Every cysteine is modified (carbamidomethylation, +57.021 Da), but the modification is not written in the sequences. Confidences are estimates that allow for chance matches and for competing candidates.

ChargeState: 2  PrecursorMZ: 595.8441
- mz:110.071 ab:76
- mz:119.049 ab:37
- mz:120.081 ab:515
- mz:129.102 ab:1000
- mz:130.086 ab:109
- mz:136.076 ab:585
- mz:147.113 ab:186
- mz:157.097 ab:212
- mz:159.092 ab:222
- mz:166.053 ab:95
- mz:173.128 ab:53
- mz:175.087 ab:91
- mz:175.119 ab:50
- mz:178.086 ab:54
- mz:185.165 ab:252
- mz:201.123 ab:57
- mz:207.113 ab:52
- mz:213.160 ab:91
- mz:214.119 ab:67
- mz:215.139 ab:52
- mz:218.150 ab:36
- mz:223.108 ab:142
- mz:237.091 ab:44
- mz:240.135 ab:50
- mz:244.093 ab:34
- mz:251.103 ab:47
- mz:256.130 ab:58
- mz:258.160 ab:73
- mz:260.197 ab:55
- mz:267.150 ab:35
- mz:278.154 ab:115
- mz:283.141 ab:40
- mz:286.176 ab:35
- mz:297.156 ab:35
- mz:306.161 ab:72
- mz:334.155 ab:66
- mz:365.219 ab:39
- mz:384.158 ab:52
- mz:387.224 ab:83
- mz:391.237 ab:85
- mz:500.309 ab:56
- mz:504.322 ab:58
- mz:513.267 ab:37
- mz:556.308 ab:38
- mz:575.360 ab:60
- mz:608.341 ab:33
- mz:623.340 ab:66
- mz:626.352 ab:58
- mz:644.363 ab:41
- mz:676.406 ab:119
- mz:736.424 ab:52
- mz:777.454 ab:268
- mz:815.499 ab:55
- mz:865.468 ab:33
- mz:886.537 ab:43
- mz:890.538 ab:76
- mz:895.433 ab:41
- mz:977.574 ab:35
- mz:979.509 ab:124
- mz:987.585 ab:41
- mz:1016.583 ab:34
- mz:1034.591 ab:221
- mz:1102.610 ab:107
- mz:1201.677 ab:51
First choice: GVGSLTTALIMK (prob. 70%); else GVGSITTAILMK (prob. 30%)
Mass alone cannot separate the I and L versions.
Precursor neutral mass: 1189.674 Da
Marked peaks for the leading candidate: 129.102: a2, 130.086: y1-NH3, 147.113: y1, 157.097: b2, 214.119: b3, 278.154: y2, 283.141: b4-H2O, 286.176: int(TAL), 387.224: int(LTTA), 391.237: y3, 504.322: y4, 575.360: y5, 676.406: y6, 777.454: y7, 890.538: y8, 977.574: y9, 1016.583: y10-H2O, 1034.591: y10

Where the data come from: The proteins underwent trypsin digestion. These are HCD spectra acquired on Orbitrap Exploris 480.